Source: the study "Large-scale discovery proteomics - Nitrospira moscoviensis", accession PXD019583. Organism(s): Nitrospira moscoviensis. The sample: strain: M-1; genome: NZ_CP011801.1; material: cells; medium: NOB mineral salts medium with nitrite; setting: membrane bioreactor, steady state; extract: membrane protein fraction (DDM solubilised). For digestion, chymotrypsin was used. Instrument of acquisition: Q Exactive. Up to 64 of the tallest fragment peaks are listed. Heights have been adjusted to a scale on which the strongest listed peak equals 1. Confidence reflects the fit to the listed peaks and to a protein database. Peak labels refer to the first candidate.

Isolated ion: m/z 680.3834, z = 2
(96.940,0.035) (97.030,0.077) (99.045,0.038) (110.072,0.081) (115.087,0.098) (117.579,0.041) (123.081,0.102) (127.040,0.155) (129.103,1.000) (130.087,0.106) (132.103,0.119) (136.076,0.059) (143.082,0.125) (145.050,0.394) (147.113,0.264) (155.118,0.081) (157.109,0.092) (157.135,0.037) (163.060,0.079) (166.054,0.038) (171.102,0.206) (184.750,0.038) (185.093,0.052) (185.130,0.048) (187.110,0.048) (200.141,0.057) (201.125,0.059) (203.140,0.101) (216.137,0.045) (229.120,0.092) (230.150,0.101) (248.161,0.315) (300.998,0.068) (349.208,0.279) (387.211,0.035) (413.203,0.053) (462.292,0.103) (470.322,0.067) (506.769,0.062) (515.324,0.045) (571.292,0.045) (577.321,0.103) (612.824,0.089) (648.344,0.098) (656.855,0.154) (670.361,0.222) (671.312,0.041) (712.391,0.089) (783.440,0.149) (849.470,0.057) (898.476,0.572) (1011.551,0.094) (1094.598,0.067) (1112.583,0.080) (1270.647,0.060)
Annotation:
- y1 +K, 147.113
- y2 +T, 248.161
- y3 +T, 349.208
- y4 +I, 462.292
- y5 +D, 577.321
- b6, 571.292
- b7 +V, 670.361
- b8 +I, 783.440
- b9 +D, 898.476
- b10 +I, 1011.551
- y1-H2O, 129.103
- y1-NH3, 130.087
- y2-H2O, 230.150
- b11-H2O, 1094.598
Candidate: GNRTAAVIDITTK (prob. 99%)
Modifications: none
Chemical formula: C57H102N18O20
Monoisotopic mass: 1358.7518 Da
Error: +0.3 ppm
Explained intensity: 50%
Backbone bonds with an ion: 7 of 12
Organism: Nitrospira moscoviensis
Termini: one end was not made by the enzyme
Order not fixed by the main ion series: G1-A6